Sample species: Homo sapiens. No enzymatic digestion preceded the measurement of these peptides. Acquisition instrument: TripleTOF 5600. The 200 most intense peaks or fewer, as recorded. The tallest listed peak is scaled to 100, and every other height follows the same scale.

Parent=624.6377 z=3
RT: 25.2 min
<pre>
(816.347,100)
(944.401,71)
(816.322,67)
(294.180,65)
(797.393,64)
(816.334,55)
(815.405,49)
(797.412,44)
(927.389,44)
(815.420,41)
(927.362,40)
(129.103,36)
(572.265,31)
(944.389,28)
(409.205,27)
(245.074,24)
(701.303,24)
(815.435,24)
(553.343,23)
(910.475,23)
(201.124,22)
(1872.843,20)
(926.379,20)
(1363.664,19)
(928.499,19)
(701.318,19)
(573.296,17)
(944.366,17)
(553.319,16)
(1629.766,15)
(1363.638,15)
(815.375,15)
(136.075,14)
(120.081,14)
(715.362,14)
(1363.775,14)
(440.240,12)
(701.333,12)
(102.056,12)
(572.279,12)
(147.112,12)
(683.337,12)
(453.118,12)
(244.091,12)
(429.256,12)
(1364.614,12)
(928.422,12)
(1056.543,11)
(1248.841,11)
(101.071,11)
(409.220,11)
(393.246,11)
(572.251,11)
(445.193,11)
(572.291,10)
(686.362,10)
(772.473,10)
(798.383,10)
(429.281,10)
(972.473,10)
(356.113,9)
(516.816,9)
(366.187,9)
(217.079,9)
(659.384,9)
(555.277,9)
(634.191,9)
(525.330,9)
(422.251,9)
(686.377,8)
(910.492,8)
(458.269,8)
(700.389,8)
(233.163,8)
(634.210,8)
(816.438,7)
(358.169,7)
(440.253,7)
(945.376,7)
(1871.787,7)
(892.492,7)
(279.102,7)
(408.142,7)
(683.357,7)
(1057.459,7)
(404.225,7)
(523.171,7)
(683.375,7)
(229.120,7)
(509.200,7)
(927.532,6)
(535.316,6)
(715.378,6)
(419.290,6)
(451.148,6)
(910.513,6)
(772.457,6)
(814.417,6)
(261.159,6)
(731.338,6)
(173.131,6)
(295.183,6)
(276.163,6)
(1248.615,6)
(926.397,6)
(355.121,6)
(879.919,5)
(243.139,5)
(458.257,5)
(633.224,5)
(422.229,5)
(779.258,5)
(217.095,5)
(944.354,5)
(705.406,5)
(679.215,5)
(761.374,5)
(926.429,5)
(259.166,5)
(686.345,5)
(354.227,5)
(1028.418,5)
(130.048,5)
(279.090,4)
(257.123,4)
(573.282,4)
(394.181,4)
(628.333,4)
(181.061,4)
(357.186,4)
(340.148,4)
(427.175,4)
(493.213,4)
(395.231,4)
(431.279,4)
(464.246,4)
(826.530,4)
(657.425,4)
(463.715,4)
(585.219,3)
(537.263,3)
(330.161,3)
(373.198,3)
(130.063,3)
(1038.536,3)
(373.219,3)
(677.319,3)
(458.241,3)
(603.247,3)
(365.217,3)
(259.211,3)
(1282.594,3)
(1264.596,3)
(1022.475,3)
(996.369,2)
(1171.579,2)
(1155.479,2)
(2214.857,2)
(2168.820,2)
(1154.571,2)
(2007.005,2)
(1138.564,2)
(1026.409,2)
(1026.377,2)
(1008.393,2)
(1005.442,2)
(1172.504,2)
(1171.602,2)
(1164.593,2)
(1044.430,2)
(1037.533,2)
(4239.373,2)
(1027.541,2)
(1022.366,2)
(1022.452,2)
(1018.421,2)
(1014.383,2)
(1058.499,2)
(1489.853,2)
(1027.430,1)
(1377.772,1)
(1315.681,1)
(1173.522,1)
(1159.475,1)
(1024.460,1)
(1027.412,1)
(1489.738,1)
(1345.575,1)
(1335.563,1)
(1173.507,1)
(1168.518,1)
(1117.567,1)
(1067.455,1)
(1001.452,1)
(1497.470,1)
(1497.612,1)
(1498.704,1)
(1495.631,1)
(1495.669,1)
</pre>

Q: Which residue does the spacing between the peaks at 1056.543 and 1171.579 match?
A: For a gap of 115.036, the match is aspartate (D), with residue mass 115.027.

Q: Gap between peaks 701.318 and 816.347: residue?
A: That is a gap of 115.029, so it matches aspartate (D) (residue mass 115.027).

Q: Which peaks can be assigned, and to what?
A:
ion	m/z
y1 +K	147.112
y2 +F	294.180
y3 +D	409.205
y4 +Y	572.265
y5 +E	701.318
y6 +D	816.347
y7 +Q	944.401
y9 +DL	1172.504
y13	1629.766
y13²⁺	815.375
b4	458.269
b6 +LE	700.389
b7 +D	815.420
b8 +L	928.499
b9 +Q	1056.543
b10 +D	1171.579
y1-H2O	129.103
y7-H2O	926.379
y7-NH3	927.362
y9-NH3	1155.479
b4-H2O	440.253
b5-H2O	553.343
b6-NH3	683.357
b7-H2O	797.412
b7-NH3	798.383
b8-H2O	910.492
b9-H2O	1038.536
b10-NH3	1154.571
b11-H2O	1282.594
a1	102.056
internal DEY	408.142
internal SLED	445.193
internal DEYD	523.171
imm Q	101.071
imm F	120.081
imm Y	136.075
y2 M+1	295.183
y9 M+1	1173.507

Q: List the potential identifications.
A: EIKSLEDLQDEYDFK
Estimated confidence: confident, 99%